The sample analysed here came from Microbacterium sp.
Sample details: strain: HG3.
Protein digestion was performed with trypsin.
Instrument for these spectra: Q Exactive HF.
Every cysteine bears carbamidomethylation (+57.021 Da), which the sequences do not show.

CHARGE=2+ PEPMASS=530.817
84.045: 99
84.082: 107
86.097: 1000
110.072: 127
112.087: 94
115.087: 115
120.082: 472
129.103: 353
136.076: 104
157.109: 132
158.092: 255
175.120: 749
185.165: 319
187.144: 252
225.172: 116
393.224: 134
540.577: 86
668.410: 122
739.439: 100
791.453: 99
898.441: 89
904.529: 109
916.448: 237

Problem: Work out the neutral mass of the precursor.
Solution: In daltons, 1059.619, from (m/z − 1.00728) × 2.

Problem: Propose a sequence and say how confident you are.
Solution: RLLGVEAFR
Certainty: 0.99

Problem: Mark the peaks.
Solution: 84.05 (Imm-E-18), 86.10 (Imm-L/I), 112.09 (Imm-R-17), 120.08 (Imm-F), 157.11 (y(1)-18), 158.09 (y(1)-17), 175.12 (y(1)), 393.22 (y(3)), 668.41 (b(6)), 739.44 (b(7)), 791.45 (y(7)), 904.53 (y(8))

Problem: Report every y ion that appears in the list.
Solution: y1, y3, y7 and y8.

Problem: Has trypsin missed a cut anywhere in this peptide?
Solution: Missed sites: 1, after R1.